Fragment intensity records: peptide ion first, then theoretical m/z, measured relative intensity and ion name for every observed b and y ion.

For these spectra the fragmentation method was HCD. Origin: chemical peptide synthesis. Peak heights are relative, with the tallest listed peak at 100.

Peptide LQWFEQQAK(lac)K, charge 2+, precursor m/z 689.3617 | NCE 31
147.113 (29) [y1] 242.150 (100) [b2]
347.229 (20) [y2] 402.217 (4) [y6 2+]
418.266 (28) [y3] 428.229 (15) [b3]
546.325 (12) [y4] 575.298 (3) [b4]
674.383 (18) [y5] 704.340 (6) [b5]
803.426 (30) [y6] 832.399 (3) [b6]
950.494 (48) [y7] 1136.573 (59) [y8]
1231.611 (1) [b9]

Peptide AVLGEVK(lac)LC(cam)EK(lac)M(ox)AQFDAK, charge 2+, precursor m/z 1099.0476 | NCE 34
147.113 (42) [y1] 171.113 (75) [b2]
218.150 (100) [y2] 333.177 (56) [y3]
341.218 (39) [b4] 470.261 (72) [b5]
480.245 (64) [y4] 608.304 (49) [y5]
679.341 (49) [y6] 826.376 (57) [y7]
1026.492 (38) [y8]

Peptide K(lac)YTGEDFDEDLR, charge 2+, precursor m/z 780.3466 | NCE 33
175.119 (22) [y1] 288.203 (73) [y2]
364.187 (23) [b2] 403.230 (5) [y3]
465.234 (22) [b3] 532.273 (19) [y4]
647.299 (10) [y5] 794.368 (28) [y6]
909.395 (19) [y7] 1038.438 (8) [y8]
1095.459 (37) [y9] 1196.507 (100) [y10]
1359.570 (19) [y11]

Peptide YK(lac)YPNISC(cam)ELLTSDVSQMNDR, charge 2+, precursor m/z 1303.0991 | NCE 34
175.119 (44) [y1] 364.187 (100) [b2]
404.189 (7) [y3] 527.250 (33) [b3]
535.229 (11) [y4] 663.288 (9) [y5]
750.320 (36) [y6] 849.388 (49) [y7]
851.430 (5) [b6] 877.888 (49) [y15 2+]
878.909 (15) [b14 2+] 964.415 (16) [y8]
1051.447 (35) [y9] 1152.495 (64) [y10]
1265.579 (41) [y11] 1378.663 (21) [y12]
1507.706 (13) [y13]

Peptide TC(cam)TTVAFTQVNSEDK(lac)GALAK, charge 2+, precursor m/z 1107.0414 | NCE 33
147.113 (24) [y1] 218.150 (28) [y2]
331.234 (19) [y3] 402.271 (17) [y4]
459.293 (58) [y5] 659.409 (87) [y6]
774.436 (52) [y7] 903.478 (17) [y8]
990.510 (52) [y9] 1104.553 (88) [y10]
1203.622 (72) [y11] 1331.680 (43) [y12]
1432.728 (100) [y13] 1579.796 (92) [y14]
1650.833 (100) [y15] 1749.902 (12) [y16]

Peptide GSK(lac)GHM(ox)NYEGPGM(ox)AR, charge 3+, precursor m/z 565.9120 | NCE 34
175.119 (16) [y1] 274.136 (32) [y5 2+]
302.647 (14) [y6 2+] 400.671 (18) [b7 2+]
450.213 (33) [y4] 547.266 (39) [y5]
604.287 (100) [y6] 733.330 (43) [y7]
800.336 (26) [b7]

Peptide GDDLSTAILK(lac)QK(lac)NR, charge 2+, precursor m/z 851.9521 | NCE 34
173.056 (15) [b2] 175.119 (100) [y1]
288.083 (60) [b3] 289.162 (27) [y2]
489.278 (10) [y3] 617.337 (55) [y4]
773.368 (11) [b8] 817.453 (68) [y5]
930.537 (97) [y6] 1043.621 (70) [y7]
1114.658 (49) [y8] 1215.706 (35) [y9]
1302.738 (60) [y10]